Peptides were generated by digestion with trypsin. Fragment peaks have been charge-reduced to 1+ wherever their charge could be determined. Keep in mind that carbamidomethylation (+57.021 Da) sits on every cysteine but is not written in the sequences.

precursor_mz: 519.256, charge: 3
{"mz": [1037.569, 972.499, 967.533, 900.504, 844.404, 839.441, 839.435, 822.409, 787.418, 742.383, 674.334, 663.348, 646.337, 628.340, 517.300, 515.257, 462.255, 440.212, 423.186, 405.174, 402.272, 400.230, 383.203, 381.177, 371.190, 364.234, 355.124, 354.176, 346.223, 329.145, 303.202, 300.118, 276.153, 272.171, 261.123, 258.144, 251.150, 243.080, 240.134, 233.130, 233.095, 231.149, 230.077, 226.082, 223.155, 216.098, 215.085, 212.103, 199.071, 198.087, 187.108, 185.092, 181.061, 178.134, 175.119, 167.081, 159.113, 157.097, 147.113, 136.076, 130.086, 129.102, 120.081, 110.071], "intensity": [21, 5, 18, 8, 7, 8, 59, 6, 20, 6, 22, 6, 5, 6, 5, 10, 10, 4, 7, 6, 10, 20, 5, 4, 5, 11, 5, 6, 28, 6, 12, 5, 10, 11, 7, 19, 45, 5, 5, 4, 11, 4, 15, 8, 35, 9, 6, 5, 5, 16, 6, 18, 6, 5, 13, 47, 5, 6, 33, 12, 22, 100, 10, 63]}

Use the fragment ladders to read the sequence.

Precursor neutral mass is 1554.746 Da (m/z 519.256, charge state 3+).

Reading from the C-terminal end, the y series starts at water plus a proton (19.018):
y1 175.119: +156.101 = R
y2 272.171: +97.052 = P
y3 400.230: +128.059 = Q
y4 515.257: +115.027 = D
y5 628.340: +113.083 = L/I
y6 742.383: +114.043 = N
y7 839.435: +97.052 = P
y8 967.533: +128.098 = K
Intact peptide (MH+) less the final y ion: 588.22 = a gap, left open

Combined: (588.22 Da)KPNLDQPR. These steps give only the mass of each gap. Read L as L or I.

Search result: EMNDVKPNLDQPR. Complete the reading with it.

588.22: EMNDV, 588.221 by calculation
Peptide mass: 1554.746 Da (calculated).

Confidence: 99%
Peak identities: 839.435 y7+ | 400.230 y3+ | 967.533 y8+ | 175.119 y1+ | 233.095 a2+ | 272.171 y2+ | 515.257 y4+ | 742.383 y6+ | 628.340 y5+ | 822.409 y7-NH3+ | 243.080 b2-H2O+ | 383.203 y3-NH3+